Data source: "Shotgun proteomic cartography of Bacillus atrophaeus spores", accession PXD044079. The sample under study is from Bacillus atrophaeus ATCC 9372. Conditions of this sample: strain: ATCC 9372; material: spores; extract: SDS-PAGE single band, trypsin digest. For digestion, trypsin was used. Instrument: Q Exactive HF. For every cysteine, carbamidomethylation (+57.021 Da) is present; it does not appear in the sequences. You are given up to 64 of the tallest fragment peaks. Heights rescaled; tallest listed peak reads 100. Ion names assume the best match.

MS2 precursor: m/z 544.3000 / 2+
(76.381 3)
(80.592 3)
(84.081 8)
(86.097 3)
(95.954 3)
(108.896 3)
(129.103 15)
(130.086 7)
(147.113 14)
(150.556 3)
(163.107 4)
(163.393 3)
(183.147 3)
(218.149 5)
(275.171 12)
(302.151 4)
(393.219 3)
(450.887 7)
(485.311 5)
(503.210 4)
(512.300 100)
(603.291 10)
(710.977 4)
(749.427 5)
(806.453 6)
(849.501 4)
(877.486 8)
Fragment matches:
147.113: y1
218.149: y2
275.171: y3
485.311: y5
603.291: b5
302.151: b5^2
129.103: y1-H2O
130.086: y1-NH3
749.427: b7-CH4SO
806.453: b8-CH4SO
877.486: b9-CH4SO
512.300: precursor-CH4SO^2
84.081: imm K-NH3
86.097: imm L/I
Sequences that fit:
  LREGM(ox)PIGAK [90%]
PTMs: oxidation on M5
Chemical formula: C46H82N14O14S
Mass error: -0.1 ppm
Bond coverage: 4 of 9
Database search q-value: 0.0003
Order not shown by the fragments: L1-M5, P6-I7